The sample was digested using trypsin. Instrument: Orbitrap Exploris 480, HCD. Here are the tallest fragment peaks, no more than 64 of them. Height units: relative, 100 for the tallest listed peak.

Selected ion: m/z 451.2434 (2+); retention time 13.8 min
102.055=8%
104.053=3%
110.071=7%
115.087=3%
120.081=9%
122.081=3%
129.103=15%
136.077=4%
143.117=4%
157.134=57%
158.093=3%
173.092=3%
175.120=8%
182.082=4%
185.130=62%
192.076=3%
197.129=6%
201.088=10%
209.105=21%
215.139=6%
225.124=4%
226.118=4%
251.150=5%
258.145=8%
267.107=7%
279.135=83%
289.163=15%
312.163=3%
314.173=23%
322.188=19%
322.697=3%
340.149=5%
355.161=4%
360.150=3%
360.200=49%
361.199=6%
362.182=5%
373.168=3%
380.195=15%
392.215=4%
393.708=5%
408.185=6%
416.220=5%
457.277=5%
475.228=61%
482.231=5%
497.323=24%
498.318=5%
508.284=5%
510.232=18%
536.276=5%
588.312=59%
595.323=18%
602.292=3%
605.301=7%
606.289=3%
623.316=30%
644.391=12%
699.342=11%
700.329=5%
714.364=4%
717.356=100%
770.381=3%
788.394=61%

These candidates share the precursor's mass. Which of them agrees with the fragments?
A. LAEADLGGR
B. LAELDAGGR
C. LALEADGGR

B: LAELDAGGR.

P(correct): 99%
Identified fragments:
| m/z | ion |
|---|---|
| 102.06 | immonium E |
| 157.13 | a_2 |
| 158.09 | y_1-NH3 |
| 173.09 | internal AE-CO |
| 175.12 | y_1 |
| 185.13 | b_2 |
| 201.09 | internal AE |
| 289.16 | y_3 |
| 314.17 | b_3 |
| 360.20 | y_4 |
| 475.23 | y_5 |
| 588.31 | y_6 |
| 699.34 | y_7-H2O |
| 700.33 | y_7-NH3 |
| 717.36 | y_7 |
| 770.38 | y_8-H2O |
| 788.39 | y_8 |